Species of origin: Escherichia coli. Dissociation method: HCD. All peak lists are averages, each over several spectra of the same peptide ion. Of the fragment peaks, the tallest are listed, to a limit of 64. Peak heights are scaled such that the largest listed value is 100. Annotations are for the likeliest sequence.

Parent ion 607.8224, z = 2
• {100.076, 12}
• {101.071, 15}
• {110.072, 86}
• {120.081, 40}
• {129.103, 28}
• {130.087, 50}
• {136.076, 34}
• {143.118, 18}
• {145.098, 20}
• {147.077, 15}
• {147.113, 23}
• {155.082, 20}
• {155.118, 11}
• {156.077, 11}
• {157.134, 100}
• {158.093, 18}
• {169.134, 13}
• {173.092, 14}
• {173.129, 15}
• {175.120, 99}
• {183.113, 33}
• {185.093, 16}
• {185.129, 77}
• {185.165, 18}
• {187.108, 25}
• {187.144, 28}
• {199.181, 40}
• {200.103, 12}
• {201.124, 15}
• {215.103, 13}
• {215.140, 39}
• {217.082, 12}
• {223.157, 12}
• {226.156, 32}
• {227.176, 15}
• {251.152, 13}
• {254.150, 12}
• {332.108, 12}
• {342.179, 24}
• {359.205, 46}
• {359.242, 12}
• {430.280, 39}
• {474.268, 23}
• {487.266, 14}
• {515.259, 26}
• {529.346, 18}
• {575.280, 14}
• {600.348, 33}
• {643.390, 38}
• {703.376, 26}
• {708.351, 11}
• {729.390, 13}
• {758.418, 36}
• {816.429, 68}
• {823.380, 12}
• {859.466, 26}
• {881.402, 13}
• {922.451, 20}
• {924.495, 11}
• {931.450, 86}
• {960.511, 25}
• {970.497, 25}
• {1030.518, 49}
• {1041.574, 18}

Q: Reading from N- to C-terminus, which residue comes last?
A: Arginine, R.

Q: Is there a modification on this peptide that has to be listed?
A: No, none to report.

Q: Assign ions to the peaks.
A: 175.120 -> y1, 359.205 -> y3, 487.266 -> y4, 600.348 -> y5, 729.390 -> y6, 816.429 -> y7, 931.450 -> y8, 1030.518 -> y9, 185.129 -> b2, 158.093 -> y1-NH3, 342.179 -> y3-NH3, 157.134 -> a2, 332.108 -> DSE internal, 101.071 -> immonium Q

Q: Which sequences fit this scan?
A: ALVDSELQPSR - near certain, 99%

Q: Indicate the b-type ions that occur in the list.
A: b2.

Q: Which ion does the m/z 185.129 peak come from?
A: The signal at m/z 185.129 is annotated b2: the first 2 residues (AL), charge 1+.

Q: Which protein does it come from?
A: Tyrosine--tRNA ligase (tyrS, P0AGJ9), residues 362 to 372.

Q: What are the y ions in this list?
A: y1, y3, y4, y5, y6, y7, y8 and y9.